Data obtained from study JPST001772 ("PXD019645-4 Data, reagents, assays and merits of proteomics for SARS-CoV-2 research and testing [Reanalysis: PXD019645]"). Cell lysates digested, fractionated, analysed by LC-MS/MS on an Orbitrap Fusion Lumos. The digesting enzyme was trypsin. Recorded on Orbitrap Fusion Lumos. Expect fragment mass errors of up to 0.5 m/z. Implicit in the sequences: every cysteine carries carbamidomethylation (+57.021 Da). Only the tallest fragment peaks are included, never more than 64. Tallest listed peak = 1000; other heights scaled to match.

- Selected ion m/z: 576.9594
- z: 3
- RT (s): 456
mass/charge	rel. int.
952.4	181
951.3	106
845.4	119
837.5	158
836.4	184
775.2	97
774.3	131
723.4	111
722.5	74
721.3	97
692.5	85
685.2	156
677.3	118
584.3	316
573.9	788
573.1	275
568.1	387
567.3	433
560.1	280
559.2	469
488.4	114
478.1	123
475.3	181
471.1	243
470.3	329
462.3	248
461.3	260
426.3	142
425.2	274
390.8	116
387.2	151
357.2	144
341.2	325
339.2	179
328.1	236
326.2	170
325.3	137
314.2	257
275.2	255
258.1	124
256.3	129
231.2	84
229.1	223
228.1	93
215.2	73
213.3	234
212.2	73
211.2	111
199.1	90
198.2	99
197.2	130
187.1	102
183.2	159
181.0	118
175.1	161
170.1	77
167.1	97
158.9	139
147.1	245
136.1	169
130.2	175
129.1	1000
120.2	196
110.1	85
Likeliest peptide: KVEINPPDDMEWKK
Probability correct: 99%
Not ruled out: none
Formula: C77H121N19O24S | Calculated monoisotopic mass: 1727.8553 Da | Precursor mass error: +0.6 ppm | Order not fixed by the main ion series: K1-V2, P7-D8, M10-E11
Annotation:
mz,ion
129.1,y1-H2O
147.1,y1
170.1,b3-H2O(2+)
211.2,b2-NH3
228.1,b2
231.2,y3(2+)
275.2,y2
339.2,b3-H2O
341.2,b6(2+)
357.2,b3
461.3,y3
470.3,b4
567.3,b5-NH3
584.3,b5
721.3,y5
836.4,y6